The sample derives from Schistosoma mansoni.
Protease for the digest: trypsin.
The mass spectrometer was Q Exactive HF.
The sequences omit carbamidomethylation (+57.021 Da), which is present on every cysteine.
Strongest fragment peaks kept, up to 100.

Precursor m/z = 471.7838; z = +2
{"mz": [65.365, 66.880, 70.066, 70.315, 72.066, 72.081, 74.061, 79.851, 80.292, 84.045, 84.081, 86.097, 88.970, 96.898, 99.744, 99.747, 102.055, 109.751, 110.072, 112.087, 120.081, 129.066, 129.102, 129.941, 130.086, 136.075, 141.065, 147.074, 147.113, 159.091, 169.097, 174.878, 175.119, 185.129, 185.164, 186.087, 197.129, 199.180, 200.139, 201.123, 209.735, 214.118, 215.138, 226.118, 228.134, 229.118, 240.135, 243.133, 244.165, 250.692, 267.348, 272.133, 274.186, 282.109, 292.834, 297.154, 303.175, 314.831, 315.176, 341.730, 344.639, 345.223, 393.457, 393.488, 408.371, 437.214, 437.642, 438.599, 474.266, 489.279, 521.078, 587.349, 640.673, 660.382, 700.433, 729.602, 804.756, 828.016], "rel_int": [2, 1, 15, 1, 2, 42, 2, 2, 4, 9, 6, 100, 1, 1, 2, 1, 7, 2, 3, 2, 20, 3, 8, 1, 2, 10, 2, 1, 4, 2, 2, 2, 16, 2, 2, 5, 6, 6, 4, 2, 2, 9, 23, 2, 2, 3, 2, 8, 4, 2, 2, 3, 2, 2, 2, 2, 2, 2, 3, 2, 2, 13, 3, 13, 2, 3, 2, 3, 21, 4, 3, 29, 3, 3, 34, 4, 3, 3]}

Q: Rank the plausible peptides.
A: EILLEAVR 0.99

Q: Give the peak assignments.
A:
72.081,immonium V
84.045,immonium E-H2O
86.097,immonium L/I
102.055,a1
112.087,immonium R-NH3
175.119,y1
215.138,a2
243.133,b2
274.186,y2
345.223,y3
474.266,y4
587.349,y5
700.433,y6

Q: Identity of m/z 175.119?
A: The annotation at m/z 175.119 is y1, which stands for the last residue (R), charge 1+.

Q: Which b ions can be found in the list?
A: b2.

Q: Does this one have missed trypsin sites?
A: The peptide contains none.